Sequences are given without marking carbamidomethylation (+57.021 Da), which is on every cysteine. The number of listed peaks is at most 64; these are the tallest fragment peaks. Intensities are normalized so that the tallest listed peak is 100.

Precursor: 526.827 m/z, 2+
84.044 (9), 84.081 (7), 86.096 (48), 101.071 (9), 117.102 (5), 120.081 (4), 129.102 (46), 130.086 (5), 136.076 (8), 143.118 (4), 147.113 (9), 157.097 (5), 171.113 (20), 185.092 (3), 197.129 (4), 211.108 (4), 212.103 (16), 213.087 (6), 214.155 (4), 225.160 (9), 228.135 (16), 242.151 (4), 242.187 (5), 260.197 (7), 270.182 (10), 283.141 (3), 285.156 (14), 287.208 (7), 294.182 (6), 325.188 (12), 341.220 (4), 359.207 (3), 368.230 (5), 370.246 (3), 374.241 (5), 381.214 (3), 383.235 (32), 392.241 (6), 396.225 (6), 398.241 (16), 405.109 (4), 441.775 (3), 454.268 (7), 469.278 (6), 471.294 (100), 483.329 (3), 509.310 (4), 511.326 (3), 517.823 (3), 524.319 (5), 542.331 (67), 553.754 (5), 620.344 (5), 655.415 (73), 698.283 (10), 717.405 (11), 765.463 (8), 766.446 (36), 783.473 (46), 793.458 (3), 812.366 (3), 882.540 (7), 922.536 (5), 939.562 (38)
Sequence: IGVQLAPNIK
Probability: 0.99
Modified residues: none; Formula: C48H85N13O13; Matched intensity: 83%; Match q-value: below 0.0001; Source protein: PDZ domain-containing protein (KIW84_075429, A0A9D4VWN6); Location: 294-303; Residues whose order the peaks leave open: none
Explained peaks:
84.04  immonium Q-NH3
84.08  immonium K-NH3
86.10  immonium L/I
101.07  immonium Q
129.10  y1-H2O
130.09  y1-NH3
143.12  a2
147.11  y1
157.10  internal GV
171.11  b2
212.10  internal PN
214.16  internal QL-CO
228.14  internal VQ
242.15  internal QL
242.19  a3
260.20  y2
270.18  b3
283.14  internal APN
285.16  internal GVQ
325.19  internal PNI
341.22  internal VQL
370.25  a4
374.24  y3
381.21  b4-NH3
392.24  y7++
396.23  internal LAPN
398.24  b4
441.78  y8++
454.27  y4-NH3
471.29  y4
483.33  a5
511.33  b5
517.82  precursor-H2O++
542.33  y5
655.42  y6
765.46  a8
766.45  y7-NH3
783.47  y7
793.46  b8
882.54  y8
922.54  y9-NH3
939.56  y9

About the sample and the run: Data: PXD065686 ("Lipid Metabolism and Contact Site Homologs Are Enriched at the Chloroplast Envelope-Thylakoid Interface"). The sample was taken from Lathyrus oleraceus. Conditions of this sample: material: chloroplast membrane fraction; extract: sucrose gradient membrane fraction, in-gel tryptic digest. Protease: trypsin. Which instrument? Orbitrap Eclipse.